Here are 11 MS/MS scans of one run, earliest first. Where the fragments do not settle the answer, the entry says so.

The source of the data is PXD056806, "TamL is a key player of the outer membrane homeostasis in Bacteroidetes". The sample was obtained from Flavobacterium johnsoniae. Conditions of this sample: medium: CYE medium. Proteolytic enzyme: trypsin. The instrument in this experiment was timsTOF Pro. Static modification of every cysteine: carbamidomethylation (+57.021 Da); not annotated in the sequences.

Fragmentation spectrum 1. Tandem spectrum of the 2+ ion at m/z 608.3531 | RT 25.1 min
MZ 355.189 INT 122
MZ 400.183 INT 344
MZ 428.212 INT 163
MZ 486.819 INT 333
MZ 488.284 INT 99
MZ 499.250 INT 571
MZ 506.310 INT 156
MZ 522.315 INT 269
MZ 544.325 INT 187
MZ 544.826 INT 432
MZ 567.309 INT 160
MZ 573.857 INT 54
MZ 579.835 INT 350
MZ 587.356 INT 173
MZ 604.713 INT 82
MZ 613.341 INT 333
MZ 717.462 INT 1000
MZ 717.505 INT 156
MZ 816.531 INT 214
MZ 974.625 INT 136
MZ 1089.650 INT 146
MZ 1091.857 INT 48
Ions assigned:
717.462 → y6
816.531 → y7 +V
486.819 → y9++ +GV
544.325 → y10++ +N(+0.98)
400.183 → b5
499.250 → b6 +V
488.284 → y4-NH3
587.356 → y5-NH3
Best candidate: GAN(+0.98)GVVIVTTKR (80%) / none of these (20%)

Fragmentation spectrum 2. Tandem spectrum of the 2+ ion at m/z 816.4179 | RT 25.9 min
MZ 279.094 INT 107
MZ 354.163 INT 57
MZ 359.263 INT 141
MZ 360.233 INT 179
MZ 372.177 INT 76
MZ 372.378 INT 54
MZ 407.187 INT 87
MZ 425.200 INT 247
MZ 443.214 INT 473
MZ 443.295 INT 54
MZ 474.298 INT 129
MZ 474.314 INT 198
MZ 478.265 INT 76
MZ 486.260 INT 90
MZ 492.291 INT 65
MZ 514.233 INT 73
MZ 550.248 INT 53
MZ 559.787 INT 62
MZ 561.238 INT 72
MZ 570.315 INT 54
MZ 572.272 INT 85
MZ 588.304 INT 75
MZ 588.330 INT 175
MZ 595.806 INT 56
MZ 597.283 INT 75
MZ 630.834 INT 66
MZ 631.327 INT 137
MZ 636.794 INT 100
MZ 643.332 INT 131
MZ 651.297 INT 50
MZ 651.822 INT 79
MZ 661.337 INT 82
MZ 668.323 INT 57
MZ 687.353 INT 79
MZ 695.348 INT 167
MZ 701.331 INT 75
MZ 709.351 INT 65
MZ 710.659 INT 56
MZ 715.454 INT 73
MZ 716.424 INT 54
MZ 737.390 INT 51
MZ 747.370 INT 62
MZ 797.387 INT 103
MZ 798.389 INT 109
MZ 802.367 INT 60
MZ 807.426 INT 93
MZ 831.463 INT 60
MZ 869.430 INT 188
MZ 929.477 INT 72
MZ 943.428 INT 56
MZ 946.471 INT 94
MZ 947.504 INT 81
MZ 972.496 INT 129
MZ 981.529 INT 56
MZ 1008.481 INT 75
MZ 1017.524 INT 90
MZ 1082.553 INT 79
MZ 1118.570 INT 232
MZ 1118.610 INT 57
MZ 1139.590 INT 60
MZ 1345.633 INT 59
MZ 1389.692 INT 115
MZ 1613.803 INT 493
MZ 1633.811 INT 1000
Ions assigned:
359.263 → y3 +VLK
474.298 → y4 +N(+0.98)
588.330 → y5 +N
716.424 → y6 +K
831.463 → y7 +D
946.471 → y8 +D
1017.524 → y9 +A
1118.570 → y10 +T
559.787 → y10++
630.834 → y12++ +AA
1389.692 → y13 +E
695.348 → y13++
372.177 → b3 +EIE
443.214 → b4 +A
354.163 → b3-H2O
425.200 → b4-H2O
597.283 → b6-H2O
668.323 → b7-H2O
514.233 → b10-NH3++
Best candidate: EIEAATADDKNN(+0.98)VLK (80%) / EIEAATADDKN(+0.98)NVLK (5%)
The fragments leave the site open.

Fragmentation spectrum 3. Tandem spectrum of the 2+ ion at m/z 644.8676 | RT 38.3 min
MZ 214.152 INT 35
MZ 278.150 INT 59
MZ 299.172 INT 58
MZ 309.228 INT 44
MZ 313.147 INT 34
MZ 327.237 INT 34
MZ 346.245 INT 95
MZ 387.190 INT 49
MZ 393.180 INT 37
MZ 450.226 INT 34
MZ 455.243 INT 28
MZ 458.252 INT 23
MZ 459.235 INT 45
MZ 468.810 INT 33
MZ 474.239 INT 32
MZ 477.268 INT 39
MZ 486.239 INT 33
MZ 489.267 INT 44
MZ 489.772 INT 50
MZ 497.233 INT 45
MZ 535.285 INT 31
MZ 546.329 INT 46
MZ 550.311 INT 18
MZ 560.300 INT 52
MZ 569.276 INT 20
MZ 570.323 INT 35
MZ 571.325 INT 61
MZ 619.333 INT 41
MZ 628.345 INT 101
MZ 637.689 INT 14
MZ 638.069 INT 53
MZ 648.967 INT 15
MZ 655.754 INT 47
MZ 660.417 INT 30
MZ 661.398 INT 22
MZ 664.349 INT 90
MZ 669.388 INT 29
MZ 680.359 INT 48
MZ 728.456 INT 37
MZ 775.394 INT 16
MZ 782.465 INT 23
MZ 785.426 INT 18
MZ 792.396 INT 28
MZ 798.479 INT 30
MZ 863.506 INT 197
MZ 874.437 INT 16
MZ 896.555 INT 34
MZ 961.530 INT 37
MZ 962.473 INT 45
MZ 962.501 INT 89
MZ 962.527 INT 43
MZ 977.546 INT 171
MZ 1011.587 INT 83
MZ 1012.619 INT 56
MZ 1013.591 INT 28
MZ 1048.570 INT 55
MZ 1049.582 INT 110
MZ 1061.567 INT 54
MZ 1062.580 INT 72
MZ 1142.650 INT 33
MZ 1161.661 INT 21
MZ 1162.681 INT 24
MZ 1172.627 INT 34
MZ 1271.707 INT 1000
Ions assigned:
278.150 → y2 +MK
393.180 → y3 +D
792.396 → y7
962.501 → y9 +GL
1061.567 → y10 +V
327.237 → b3 +KVV
896.555 → b9
1011.587 → b10 +D
474.239 → y4-H2O
309.228 → b3-H2O
Best candidate: KVVGLQTAVDMK (60%) / none of these (40%)

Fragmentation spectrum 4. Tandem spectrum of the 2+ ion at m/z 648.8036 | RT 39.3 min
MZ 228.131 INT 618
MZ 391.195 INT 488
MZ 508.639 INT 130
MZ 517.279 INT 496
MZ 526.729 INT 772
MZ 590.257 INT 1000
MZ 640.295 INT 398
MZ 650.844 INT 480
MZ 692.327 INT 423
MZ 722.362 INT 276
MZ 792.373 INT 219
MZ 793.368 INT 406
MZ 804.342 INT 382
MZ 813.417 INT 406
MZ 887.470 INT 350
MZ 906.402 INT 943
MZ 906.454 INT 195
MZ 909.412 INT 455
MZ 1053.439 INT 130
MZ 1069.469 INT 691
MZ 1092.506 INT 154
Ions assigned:
590.257 → y4
792.373 → y6 +TT
906.402 → y7 +N
1069.469 → y8 +Y
228.131 → b2 +NL
391.195 → b3 +Y
526.729 → y8-NH3++
640.295 → precursor-NH3++
Best candidate: NLYNTTWNDR (75%) / none of these (25%)

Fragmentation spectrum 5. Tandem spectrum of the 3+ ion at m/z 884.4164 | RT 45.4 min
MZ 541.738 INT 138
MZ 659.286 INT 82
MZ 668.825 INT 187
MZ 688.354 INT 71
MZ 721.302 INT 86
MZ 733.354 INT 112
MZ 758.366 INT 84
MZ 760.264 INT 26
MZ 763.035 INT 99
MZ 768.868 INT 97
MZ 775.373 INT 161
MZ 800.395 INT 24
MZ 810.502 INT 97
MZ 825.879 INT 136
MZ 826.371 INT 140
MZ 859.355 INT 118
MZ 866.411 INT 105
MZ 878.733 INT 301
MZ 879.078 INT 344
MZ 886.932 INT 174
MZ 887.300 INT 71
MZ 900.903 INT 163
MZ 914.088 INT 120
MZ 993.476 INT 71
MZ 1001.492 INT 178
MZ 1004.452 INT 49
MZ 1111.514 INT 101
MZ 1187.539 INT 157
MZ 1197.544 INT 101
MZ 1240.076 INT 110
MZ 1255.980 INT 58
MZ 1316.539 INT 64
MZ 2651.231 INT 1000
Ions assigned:
688.354 → y5
1001.492 → y8 +GQQ
775.373 → b7
825.879 → b15++
2651.231 → precursor
Best candidate: FKQDAANFQSQAQAN(+0.98)GQQWAQQR (55%) / none of these (45%)

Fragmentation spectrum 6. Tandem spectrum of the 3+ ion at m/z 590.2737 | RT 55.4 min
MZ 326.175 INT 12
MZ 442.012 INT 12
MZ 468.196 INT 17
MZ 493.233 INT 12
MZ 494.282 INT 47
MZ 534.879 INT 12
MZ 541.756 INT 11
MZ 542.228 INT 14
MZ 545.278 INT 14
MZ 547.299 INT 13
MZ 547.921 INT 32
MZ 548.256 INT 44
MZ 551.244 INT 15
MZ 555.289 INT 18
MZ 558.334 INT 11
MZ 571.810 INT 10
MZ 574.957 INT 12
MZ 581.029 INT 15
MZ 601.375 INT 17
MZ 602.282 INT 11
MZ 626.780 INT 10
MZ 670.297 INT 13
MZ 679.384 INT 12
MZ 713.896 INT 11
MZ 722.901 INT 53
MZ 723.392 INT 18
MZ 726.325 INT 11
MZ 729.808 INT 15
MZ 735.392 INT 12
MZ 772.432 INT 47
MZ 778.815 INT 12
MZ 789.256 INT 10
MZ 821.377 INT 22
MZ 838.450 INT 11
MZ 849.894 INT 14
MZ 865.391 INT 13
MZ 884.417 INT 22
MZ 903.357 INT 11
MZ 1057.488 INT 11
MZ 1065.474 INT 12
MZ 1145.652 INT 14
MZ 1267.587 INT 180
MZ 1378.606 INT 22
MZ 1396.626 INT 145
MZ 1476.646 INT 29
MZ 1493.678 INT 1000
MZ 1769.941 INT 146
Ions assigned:
494.282 → y3 +YRR
541.756 → y8++
1267.587 → y10 +GQ
1396.626 → y11 +E
1493.678 → y12 +P
865.391 → y6-NH3
1065.474 → y8-NH3
1378.606 → y11-H2O
1476.646 → y12-NH3
Best candidate: AGFPEGQEAWSDYRR (90%)

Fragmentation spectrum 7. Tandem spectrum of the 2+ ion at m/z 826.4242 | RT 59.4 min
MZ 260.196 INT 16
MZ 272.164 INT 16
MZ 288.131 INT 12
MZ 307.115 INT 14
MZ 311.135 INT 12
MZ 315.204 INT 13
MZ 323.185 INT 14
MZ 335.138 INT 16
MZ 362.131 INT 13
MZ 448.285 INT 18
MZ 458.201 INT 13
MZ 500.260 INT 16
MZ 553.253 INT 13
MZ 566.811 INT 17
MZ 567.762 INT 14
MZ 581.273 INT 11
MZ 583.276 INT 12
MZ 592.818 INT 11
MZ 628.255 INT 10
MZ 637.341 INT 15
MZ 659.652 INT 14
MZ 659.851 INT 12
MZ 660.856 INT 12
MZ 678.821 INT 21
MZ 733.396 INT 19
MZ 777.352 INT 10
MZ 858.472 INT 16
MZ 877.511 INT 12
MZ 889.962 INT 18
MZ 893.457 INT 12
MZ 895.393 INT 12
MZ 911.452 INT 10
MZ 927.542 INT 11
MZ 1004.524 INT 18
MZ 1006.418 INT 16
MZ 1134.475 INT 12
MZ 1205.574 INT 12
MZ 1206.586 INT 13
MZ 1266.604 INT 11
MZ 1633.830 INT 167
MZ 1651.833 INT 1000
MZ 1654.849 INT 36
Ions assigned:
260.196 → y2 +LK
1004.524 → y9
566.811 → y10++ +K
659.851 → y11++ +W
777.352 → b6
1006.418 → b8 +NN(+0.98)
553.253 → b9++ +V
1651.833 → precursor
Best candidate: EGFWKENN(+0.98)VVTSLK (55%) / EGFWKEN(+0.98)NVVTSLK (35%)
The fragments leave the site open.

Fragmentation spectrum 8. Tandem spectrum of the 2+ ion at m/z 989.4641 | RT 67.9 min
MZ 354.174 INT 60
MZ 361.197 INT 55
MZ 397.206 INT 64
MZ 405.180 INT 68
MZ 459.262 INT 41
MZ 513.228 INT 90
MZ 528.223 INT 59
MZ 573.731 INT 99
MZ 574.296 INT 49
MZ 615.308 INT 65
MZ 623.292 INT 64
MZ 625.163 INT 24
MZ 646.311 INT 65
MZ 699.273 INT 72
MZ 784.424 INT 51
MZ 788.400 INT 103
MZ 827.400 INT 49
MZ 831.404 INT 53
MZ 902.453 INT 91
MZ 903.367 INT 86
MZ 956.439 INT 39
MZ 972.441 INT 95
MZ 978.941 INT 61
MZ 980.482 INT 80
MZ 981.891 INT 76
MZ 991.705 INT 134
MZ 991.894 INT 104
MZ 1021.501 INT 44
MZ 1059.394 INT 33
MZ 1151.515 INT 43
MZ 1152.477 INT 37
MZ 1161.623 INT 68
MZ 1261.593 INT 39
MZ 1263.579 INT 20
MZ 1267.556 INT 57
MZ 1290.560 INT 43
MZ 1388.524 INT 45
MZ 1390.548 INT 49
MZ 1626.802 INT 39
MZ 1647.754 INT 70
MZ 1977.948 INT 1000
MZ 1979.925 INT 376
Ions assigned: nothing assigned
Best candidate: unassigned

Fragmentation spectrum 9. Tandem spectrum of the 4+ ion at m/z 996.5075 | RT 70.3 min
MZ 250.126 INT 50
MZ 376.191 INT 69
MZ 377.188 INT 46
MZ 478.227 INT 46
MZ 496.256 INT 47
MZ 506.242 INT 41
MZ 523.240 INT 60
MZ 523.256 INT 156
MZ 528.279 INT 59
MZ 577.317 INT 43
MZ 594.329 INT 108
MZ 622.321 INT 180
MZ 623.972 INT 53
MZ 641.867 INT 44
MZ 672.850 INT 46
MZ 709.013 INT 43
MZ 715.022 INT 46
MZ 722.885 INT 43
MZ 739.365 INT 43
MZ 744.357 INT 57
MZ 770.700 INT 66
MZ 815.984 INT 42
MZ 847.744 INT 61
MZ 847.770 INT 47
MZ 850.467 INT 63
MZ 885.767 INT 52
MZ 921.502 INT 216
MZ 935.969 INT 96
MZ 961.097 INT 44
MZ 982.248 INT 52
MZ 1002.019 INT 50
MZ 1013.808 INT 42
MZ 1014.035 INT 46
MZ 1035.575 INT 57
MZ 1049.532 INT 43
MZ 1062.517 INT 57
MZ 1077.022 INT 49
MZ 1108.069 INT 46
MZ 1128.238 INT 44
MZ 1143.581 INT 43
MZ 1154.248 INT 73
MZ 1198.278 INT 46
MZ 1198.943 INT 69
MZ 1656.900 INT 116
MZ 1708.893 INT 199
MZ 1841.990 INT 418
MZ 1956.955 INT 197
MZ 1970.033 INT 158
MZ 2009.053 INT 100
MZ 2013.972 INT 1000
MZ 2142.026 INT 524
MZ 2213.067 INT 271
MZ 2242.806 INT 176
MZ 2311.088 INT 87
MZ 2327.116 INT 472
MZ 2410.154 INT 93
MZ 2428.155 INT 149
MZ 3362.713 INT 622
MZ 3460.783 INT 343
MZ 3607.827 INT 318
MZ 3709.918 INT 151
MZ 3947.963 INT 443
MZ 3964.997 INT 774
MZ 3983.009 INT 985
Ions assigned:
623.972 → y18+++
1956.955 → y19 +S
2013.972 → y20 +G
2142.026 → y21 +Q
2213.067 → y22 +A
2327.116 → y23 +N
2428.155 → y24 +T
847.744 → y25+++ +I
3460.783 → y34
1154.248 → y34+++
3607.827 → y35 +F
376.191 → b3 +EFV
523.256 → b4 +F
622.321 → b5 +V
1656.900 → b15
1841.990 → b17 +NA
921.502 → b17++
1970.033 → b18 +Q
1014.035 → b19++ +G
1062.517 → y21-H2O++
2410.154 → y24-H2O
2009.053 → b19-H2O
594.329 → a5
3983.009 → precursor
Best candidate: EFVFVN(-17.03)NGTKPLIITNAQGSCGCTVPTSPKEPIAPGAK (15%) / EFVFVNN(-17.03)GTKPLIITNAQGSCGCTVPTSPKEPIAPGAK (15%) / none of these (70%)
The fragments leave the site open.

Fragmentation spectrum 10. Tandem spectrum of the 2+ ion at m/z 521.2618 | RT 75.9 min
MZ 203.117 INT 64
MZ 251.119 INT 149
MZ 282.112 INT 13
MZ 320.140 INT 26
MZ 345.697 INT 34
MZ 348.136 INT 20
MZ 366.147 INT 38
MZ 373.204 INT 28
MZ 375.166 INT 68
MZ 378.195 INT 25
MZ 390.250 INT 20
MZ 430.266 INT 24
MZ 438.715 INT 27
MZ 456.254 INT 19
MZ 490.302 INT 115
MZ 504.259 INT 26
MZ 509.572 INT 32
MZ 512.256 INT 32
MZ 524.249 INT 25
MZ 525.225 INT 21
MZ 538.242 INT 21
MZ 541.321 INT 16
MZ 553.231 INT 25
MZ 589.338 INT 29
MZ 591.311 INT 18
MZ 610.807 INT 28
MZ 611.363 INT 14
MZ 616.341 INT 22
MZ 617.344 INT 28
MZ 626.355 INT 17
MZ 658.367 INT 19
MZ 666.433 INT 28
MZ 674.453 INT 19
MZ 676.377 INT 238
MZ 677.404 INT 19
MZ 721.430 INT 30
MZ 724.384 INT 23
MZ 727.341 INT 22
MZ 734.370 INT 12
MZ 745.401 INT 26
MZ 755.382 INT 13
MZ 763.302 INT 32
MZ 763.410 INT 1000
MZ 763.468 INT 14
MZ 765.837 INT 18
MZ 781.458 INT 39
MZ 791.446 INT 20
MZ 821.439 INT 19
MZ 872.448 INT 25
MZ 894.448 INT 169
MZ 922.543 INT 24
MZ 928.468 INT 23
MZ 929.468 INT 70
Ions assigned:
490.302 → y4
676.377 → y5 +W
763.410 → y6 +S
894.448 → y7 +M
366.147 → b3 +FMS
658.367 → y5-H2O
745.401 → y6-H2O
373.204 → y6-H2O++
348.136 → b3-H2O
251.119 → a2
512.256 → precursor-H2O++
375.166 → internal SWT
Best candidate: FMSWTTLR (99%)

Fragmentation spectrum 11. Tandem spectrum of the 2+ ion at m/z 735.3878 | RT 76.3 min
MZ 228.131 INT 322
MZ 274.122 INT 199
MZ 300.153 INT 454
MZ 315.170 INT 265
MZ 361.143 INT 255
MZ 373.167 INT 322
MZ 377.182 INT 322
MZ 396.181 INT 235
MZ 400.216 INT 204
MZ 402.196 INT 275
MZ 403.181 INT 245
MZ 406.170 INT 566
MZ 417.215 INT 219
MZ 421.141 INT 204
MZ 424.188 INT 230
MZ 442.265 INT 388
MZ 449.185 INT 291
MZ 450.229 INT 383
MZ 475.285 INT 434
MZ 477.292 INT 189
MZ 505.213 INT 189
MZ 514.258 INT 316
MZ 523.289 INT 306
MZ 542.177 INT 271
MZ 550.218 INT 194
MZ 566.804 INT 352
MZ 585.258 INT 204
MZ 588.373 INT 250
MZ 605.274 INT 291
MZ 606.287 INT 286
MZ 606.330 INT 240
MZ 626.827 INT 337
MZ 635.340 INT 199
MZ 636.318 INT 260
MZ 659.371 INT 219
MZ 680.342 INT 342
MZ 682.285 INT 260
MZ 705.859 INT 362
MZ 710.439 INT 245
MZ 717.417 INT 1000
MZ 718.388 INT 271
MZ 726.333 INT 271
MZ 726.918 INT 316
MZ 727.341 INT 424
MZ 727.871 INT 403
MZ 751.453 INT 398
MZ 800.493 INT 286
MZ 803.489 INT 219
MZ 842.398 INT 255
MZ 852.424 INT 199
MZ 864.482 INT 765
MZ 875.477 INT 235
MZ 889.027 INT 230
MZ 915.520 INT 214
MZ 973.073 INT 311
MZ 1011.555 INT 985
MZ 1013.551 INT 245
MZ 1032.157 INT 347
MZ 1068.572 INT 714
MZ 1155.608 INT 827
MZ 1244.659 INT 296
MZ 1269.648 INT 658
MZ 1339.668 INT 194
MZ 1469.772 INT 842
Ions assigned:
475.285 → y4
588.373 → y5 +I
717.417 → y6 +E
864.482 → y7 +F
1011.555 → y8 +F
1068.572 → y9 +G
1155.608 → y10 +S
1269.648 → y11 +N
635.340 → y11++
315.170 → b3 +SIN
402.196 → b4 +S
606.287 → b6 +GF
1469.772 → precursor
406.170 → internal NSGF
424.188 → internal FFE
442.265 → internal ILNT
Best candidate: SINSGFFEILNTK (99%)